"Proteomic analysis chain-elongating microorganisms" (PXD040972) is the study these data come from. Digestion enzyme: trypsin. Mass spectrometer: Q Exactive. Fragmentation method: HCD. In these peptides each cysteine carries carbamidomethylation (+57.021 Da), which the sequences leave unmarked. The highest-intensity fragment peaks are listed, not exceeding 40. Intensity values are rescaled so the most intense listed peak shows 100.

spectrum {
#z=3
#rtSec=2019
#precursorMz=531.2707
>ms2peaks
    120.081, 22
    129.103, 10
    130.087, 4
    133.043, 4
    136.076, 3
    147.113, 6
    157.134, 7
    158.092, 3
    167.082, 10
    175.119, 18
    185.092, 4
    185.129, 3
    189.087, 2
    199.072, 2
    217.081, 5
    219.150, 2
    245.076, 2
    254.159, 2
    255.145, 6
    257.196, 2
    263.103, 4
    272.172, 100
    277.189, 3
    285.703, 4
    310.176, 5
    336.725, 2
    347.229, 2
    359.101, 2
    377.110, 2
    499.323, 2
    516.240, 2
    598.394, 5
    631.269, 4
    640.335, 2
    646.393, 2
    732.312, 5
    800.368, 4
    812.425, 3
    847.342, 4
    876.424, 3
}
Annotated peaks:
m/z 175.119: y1 +R
m/z 272.172: y2 +P
m/z 516.240: y4 +ED
m/z 631.269: y5 +D
m/z 732.312: y6 +T
m/z 847.342: y7 +D
m/z 257.196: b2 +KK
m/z 129.103: b2++
m/z 499.323: b4 +E[+14.0157]V
m/z 598.394: b5 +V
m/z 158.092: y1-NH3
m/z 254.159: y2-H2O
m/z 255.145: y2-NH3
m/z 189.087: internal-DT-CO
m/z 199.072: internal-DT-H2O
m/z 217.081: internal-DT
m/z 245.076: internal-DE
m/z 263.103: internal-FD
m/z 120.081: imm(F)
Sequences that fit:
1. KKE[+14.0157]VVFDTDEDPR | probable
Modifications: methylation on E3; Elemental formula: C69H110N18O25; Calculated monoisotopic mass: 1590.7890 Da; Precursor mass error: +0.8 ppm; Bonds covered: 9 of 12; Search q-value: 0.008; Observed mass: 1590.790 Da; Residues whose order the peaks leave open: E3-V4, E10-D11